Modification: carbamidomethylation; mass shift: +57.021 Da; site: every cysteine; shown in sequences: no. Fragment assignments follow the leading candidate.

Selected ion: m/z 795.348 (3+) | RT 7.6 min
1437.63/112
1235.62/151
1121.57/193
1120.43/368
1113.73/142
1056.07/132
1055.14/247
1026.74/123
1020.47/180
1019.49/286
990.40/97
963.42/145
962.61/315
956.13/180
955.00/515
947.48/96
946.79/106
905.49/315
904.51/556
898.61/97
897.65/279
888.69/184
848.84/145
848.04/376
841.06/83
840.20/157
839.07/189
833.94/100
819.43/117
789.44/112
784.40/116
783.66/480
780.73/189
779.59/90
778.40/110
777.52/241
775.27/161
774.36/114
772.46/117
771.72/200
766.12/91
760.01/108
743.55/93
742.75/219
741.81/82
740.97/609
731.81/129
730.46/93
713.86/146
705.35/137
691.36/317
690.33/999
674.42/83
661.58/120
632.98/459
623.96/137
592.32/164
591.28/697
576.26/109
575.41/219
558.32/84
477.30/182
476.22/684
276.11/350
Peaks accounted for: y2 +TR 276.11, y4 +AE 476.22, y5 +D 591.28, y6 +V 690.33, y7 +V 789.44, y8 +D 904.51, y9 +D 1019.49, y10 +T 1120.43, y11 +D 1235.62, y13 +SD 1437.63, y14(2+) +K 783.66, y17(2+) +DEN 962.61, y18(2+) +K 1026.74, y19(3+) +S 713.86, y20(2+) +S 1113.73, y20(3+) 742.75, y21(3+) +S 771.72, b7 705.35, b8 +N 819.43, b9 +K 947.48, b11(2+) +SD 575.41, b12(2+) +D 632.98, b14(2+) +TD 740.97, b16(2+) +DV 848.04, b17(2+) +V 897.65, b18(2+) +D 955.00, b19(2+) +A 990.40, b20(2+) +E 1055.14, y14-H2O(2+) 774.36, b6-H2O 558.32, b12-H2O(2+) 623.96, b13-H2O(2+) 674.42, b16-H2O(2+) 839.07, y4 isotope 477.30, y5 isotope 592.32, y6 isotope 691.36, y8 isotope 905.49, y9 isotope 1020.47, y10 isotope 1121.57
Candidate: ASSSKDENKSDDTDDVVDAETR
How sure: almost certain, 99%
PTMs: none
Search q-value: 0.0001
Taxon: Trypanosoma brucei
Neutral mass: 2383.022 Da

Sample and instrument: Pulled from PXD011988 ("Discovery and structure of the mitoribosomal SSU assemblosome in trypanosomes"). Species: Trypanosoma brucei brucei TREU927. Reduction (TCEP), alkylation (iodoacetamide), Lys-C and trypsin digestion, Sep-Pak tC18 cleanup; LC-MS/MS on LTQ Orbitrap Elite, 120,000 resolution MS1, ion trap fragmentation. The proteins underwent trypsin digestion. Acquisition instrument: LTQ Orbitrap Elite. Low-resolution MS/MS; allow 0.5 m/z on fragment masses.